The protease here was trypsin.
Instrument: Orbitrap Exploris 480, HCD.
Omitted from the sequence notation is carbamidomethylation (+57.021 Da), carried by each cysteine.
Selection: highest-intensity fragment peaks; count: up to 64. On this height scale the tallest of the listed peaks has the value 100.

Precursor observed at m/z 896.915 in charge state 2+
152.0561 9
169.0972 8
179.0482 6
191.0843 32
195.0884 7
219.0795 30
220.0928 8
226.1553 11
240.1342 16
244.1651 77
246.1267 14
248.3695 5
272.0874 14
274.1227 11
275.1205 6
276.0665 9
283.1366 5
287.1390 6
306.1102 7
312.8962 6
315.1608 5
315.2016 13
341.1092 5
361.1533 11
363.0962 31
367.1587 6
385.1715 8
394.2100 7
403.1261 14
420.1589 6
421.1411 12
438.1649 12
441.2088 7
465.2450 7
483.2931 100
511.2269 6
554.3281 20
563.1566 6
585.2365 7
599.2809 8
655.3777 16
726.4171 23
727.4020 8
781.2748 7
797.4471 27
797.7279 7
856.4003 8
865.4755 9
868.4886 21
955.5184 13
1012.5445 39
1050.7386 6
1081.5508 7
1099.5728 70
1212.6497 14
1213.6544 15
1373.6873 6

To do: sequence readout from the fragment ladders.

Precursor: m/z 896.915; charge: 2+; neutral mass: 1791.815 Da.

y series | from C-terminus | start H2O + H+ (19.018):
y2 244.1651: +225.1473 = possibly K + P (order not shown)
y3 315.2016: +71.0365 = A
y5 483.2931: +168.0915 = possibly A + P (order not shown)
y6 554.3281: +71.0350 = A
y7 655.3777: +101.0496 = T
y8 726.4171: +71.0394 = A
y9 797.4471: +71.0300 = A
y10 868.4886: +71.0415 = A
y11 955.5184: +87.0298 = S
y12 1012.5445: +57.0261 = G
y13 1099.5728: +87.0283 = S
y14 1212.6497: +113.0769 = L/I
Gap between the last y ion and the whole peptide (MH+): 580.17 = a gap of unknown composition

b-ion ladder, read starting at the N-terminus, from a single proton (1.007):
b2 219.0795: +218.0722 = possibly A + M(+15.99), or M + S (order not shown)
b3 306.1102: +87.0307 = S
b4 421.1411: +115.0309 = D
b? 781.2748: +360.1337 = a gap of unknown composition

The complement of y 1212.6497 lies 160.04 from b 421.1411: C(+57.02)

So far the sequence reads [218.0722 Da]SDCLSGSAAATA[168.0915 Da]A[225.1473 Da], with masses in place of the unread parts. Leu and Ile weigh the same, so both are written L.

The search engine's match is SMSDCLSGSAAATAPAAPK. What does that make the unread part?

218.0722 = SM (calculated 218.073)
168.0915 = PA (calculated 168.090)
225.1473 = PK (calculated 225.148)
Its calculated mass is 1791.813 Da, and the precursor gives 1791.815.

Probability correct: 0.99
Peaks accounted for:
ion	m/z
internal AP	169.0972
a2	191.0843
b2	219.0795
y2-H2O	226.1553
internal APA	240.1342
y2	244.1651
internal CL-CO	246.1267
internal CL	274.1227
internal DC	276.0665
b3	306.1102
y3	315.2016
internal CLS	361.1533
internal SDC	363.0962
b4-H2O	403.1261
b4	421.1411
y5	483.2931
y6	554.3281
b5-H2O	563.1566
y7	655.3777
y8	726.4171
b7	781.2748
y9	797.4471
y10	868.4886
y11	955.5184
y12	1012.5445
y13-H2O	1081.5508
y13	1099.5728
y14	1212.6497
y14 iso1	1213.6544